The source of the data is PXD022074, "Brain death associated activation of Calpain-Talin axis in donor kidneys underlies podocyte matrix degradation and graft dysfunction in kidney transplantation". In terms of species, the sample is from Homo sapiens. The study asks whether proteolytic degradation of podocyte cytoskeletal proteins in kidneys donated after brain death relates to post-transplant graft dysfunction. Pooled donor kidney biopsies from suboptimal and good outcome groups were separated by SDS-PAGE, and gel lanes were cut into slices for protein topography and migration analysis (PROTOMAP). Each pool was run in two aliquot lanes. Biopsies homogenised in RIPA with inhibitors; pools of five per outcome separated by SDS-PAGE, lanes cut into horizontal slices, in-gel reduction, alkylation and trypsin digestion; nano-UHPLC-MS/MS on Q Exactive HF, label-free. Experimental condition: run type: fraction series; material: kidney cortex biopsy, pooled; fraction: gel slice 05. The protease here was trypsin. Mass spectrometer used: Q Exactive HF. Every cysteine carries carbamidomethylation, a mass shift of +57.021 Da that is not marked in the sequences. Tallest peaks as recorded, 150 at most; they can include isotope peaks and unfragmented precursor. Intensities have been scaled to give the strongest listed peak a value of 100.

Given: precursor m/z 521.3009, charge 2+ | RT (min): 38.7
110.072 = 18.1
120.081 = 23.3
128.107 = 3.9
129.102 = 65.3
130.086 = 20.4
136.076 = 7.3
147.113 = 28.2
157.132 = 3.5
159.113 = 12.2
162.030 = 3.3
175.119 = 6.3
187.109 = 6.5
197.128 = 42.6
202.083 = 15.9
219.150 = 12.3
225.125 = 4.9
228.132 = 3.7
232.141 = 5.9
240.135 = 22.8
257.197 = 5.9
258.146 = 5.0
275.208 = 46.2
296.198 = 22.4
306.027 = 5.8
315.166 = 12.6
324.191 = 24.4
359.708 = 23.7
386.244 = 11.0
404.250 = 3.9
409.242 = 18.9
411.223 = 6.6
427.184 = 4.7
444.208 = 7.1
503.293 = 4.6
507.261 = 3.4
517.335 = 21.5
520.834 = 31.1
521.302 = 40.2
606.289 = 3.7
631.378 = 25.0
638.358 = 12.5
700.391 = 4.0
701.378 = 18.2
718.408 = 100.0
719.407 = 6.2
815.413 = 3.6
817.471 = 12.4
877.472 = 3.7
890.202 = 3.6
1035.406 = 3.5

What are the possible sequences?
(-17.03)-QLVSNLEKK - 0.99

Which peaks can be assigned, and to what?
ion	m/z
y6	718.41
y1-H2O	129.10
y2	275.21
a2	197.13
precursor 2+	521.30
y1	147.11
y5	631.38
b3	324.19
y6 2+	359.71
int(EK-H2O)	240.14
a3	296.20
y4	517.34
y1-NH3	130.09
y7 2+	409.24
y6-NH3	701.38
int(SN)	202.08
int(SNL)	315.17
y7	817.47
int(VS-CO)	159.11
y3-H2O	386.24
int(SNLE)	444.21
b4	411.22
int(VS)	187.11
y6 isotope	719.41
y2-H2O	257.20
int(EK)	258.15
b2	225.13
y3	404.25
b8-H2O	877.47
b5-H2O	507.26